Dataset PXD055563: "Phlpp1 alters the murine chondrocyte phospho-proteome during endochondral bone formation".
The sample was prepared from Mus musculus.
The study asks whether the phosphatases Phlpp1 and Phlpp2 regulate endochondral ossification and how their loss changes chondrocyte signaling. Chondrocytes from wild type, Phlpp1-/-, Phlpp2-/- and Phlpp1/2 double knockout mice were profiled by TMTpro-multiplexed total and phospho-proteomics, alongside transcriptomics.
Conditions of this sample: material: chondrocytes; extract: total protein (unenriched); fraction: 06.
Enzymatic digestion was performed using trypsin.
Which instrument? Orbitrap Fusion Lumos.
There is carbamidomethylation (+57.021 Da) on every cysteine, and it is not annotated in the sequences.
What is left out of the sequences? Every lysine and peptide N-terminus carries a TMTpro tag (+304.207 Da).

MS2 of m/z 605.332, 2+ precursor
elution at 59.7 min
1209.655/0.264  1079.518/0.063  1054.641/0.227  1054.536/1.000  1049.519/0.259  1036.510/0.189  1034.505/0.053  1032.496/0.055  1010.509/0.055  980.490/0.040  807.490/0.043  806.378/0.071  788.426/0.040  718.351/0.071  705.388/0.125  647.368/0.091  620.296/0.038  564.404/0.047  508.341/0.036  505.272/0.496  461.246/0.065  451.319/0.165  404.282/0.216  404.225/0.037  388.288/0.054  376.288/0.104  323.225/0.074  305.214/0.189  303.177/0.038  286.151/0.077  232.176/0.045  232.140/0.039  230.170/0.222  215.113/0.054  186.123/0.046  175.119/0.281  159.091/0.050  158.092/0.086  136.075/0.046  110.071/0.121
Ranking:
1. VWDTTAGR, firm
Molecular formula: C47[13C]7H85N13[15N]2O16 | Bond coverage: 7 of 7 | Protein: Notchless protein homolog 1 (Nle1, Q8VEJ4) | Position in protein: 230-237 | Taxon: Mus musculus | Stretches of unproven order: none
Ion assignments:
1209.655/0.264 [parent]  1079.518/0.063 [none]  1054.641/0.227 [none]  1054.536/1.000 [none]  1049.519/0.259 [none]  1036.510/0.189 [none]  1034.505/0.053 [none]  1032.496/0.055 [none]  1010.509/0.055 [none]  980.490/0.040 [none]  807.490/0.043 [none]  806.378/0.071 [y7]  788.426/0.040 [b4-H2O]  718.351/0.071 [none]  705.388/0.125 [b3]  647.368/0.091 [none]  620.296/0.038 [y6]  564.404/0.047 [none]  508.341/0.036 [none]  505.272/0.496 [y5]  461.246/0.065 [none]  451.319/0.165 [none]  404.282/0.216 [b1]  404.225/0.037 [y4]  388.288/0.054 [none]  376.288/0.104 [a1]  323.225/0.074 [none]  305.214/0.189 [whole tag]  303.177/0.038 [y3]  286.151/0.077 [y3-NH3]  232.176/0.045 [none]  232.140/0.039 [y2]  230.170/0.222 [none]  215.113/0.054 [y2-NH3]  186.123/0.046 [none]  175.119/0.281 [y1]  159.091/0.050 [Imm-W]  158.092/0.086 [y1-NH3]  136.075/0.046 [none]  110.071/0.121 [none]